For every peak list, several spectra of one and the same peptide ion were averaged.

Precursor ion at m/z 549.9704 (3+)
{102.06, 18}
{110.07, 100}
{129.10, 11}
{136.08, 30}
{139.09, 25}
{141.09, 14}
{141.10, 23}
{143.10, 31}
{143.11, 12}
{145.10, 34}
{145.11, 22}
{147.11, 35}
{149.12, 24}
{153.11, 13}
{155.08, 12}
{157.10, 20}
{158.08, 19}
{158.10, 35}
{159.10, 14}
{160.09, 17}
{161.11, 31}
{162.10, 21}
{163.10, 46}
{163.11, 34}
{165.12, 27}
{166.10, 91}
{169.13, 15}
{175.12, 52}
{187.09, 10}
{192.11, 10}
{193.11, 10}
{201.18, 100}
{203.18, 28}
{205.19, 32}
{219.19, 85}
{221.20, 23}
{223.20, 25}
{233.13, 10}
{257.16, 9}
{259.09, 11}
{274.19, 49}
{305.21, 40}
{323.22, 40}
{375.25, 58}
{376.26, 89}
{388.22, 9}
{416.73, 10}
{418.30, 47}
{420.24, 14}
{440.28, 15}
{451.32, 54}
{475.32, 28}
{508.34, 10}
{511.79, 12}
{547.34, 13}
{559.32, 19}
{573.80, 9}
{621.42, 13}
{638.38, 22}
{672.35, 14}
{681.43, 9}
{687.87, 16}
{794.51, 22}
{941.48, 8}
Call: [+304.2054]-IEVGRDDGVEVR (strong, 90%)
Modified residues: an iTRAQ 8-plex tag on the N-terminus; Calculated monoisotopic mass: 1646.8895 Da; Bond coverage: 6 of 11; Taxon: Escherichia coli; Stretches of unproven order: V3-D7, V9-E10
Peak assignments:
ion	m/z
immonium E	102.06
y(1)-NH3	158.10
y(1)	175.12
y(3)-H2O 2+	193.11
y(2)-NH3	257.16
y(2)	274.19
whole tag	305.21
b(1)	418.30
b(2)	547.34
y(5)	559.32
b(8) 2+	573.80
b(10) 2+	687.87

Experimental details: Sampled organism(s): Escherichia coli. For these spectra the fragmentation method was HCD.